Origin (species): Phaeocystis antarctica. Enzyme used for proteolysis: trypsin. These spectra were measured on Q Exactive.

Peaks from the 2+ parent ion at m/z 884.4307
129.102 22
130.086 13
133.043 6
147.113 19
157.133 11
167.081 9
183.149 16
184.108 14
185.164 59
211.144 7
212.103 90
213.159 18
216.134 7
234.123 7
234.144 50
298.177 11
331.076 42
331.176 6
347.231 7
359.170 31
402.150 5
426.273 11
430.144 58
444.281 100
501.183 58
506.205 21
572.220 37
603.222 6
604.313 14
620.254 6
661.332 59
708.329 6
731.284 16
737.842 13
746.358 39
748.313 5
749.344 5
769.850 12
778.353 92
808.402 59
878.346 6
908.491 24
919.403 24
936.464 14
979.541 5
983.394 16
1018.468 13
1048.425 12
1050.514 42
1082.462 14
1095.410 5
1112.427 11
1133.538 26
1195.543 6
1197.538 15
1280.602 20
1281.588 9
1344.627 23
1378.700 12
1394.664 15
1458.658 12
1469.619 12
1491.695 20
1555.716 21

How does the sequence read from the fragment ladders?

Precursor neutral mass is 1766.847 Da (m/z 884.4307, charge state 2+).

y fragments, read from the C-terminus, starting with one water and one proton (19.018):
y1 147.113: +128.095 = K
y2 234.144: +87.031 = S
y3 347.231: +113.087 = L/I
y4 444.281: +97.050 = P
y5 604.313: +160.032 = C(+57.02)
y6 661.332: +57.019 = G
y7 808.402: +147.070 = F
y8 936.464: +128.062 = Q
y9 1050.514: +114.050 = N
y10 1197.538: +147.024 = M(+15.99)
y12 1458.658: +261.120 = maybe F + N; order not shown
y13 1555.716: +97.058 = P
Delta mass, final y ion to intact peptide (MH+): 212.14 = maybe L/I + V; order not shown

The steps fix <212.14>P<261.120>M[Oxidation]NQFGC[Carbamidomethyl]PLSK, where a mass stands for residues that they leave open. Leu and Ile weigh the same, so both are written L.

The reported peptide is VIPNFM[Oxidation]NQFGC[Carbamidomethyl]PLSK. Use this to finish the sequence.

VI weighs 212.152, for the gap of 212.14.
NF weighs 261.111, for the gap of 261.120.
Its calculated mass is 1766.848 Da, and the precursor gives 1766.847.

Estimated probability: 0.99
Peak annotations: 129.102 -> y1-H2O, 130.086 -> y1-NH3, 133.043 -> imm C(cam), 147.113 -> y1, 183.149 -> internal IP-CO, 184.108 -> internal PN-CO, 185.164 -> a2, 211.144 -> internal IP, 212.103 -> internal PN, 213.159 -> b2, 216.134 -> y2-H2O, 234.144 -> y2, 298.177 -> internal PLS, 347.231 -> y3, 359.170 -> internal PNF, 426.273 -> y4-H2O, 444.281 -> y4, 506.205 -> internal PNFM[Oxidation], 604.313 -> y5, 620.254 -> internal PNFM[Oxidation]N, 661.332 -> y6, 746.358 -> y13-CH4SO++, 748.313 -> internal PNFM[Oxidation]NQ, 769.850 -> y13-NH3++, 778.353 -> y13++, 808.402 -> y7, 936.464 -> y8, 1050.514 -> y9, 1133.538 -> y10-CH4SO, 1197.538 -> y10, 1280.602 -> y11-CH4SO, 1344.627 -> y11, 1458.658 -> y12, 1491.695 -> y13-CH4SO, 1555.716 -> y13